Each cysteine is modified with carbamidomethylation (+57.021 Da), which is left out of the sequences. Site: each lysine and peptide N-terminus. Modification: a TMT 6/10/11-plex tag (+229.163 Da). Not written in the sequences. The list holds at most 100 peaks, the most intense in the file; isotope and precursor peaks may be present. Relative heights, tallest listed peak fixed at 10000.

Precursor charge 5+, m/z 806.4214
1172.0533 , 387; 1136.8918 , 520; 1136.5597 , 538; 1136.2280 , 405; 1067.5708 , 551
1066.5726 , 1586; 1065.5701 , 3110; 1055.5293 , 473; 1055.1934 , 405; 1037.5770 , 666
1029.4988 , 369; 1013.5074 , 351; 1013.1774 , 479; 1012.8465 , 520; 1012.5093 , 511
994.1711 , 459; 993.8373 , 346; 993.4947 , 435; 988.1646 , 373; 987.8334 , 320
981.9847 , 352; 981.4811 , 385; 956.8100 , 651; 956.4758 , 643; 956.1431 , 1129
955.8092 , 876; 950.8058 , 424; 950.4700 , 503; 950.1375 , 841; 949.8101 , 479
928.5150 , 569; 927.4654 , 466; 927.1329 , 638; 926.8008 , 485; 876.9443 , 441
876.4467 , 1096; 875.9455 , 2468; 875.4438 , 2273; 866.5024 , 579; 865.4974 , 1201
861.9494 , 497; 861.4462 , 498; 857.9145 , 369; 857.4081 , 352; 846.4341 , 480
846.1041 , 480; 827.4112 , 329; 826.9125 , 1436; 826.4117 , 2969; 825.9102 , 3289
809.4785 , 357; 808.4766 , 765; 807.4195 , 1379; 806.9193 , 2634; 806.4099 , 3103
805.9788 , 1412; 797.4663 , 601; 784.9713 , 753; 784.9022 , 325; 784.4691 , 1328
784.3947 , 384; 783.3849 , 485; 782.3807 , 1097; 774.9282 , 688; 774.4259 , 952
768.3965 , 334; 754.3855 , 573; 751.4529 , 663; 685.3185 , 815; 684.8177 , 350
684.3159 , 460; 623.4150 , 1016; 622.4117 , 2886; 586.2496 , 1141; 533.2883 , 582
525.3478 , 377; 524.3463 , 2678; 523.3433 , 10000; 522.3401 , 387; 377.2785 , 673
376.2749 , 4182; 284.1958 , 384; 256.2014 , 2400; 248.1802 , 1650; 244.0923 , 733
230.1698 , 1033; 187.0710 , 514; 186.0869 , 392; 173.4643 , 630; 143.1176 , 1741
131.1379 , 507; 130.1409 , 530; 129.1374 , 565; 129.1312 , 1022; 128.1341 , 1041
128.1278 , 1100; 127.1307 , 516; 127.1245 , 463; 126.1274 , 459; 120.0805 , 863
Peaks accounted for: none
Proposed peptide: not identified

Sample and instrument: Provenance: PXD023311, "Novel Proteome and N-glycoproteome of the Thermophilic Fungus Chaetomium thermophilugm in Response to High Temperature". The sample comes from Thermochaetoides thermophila. Recorded for this sample: strain: CGMCC 3.17990; material: mycelium; medium: CCM medium; time: 3 days growth; temperature: 30, 50 and 55 °C mixed in one TMT set; fraction: 15. Protease used: trypsin. Setup: Q Exactive Plus, HCD.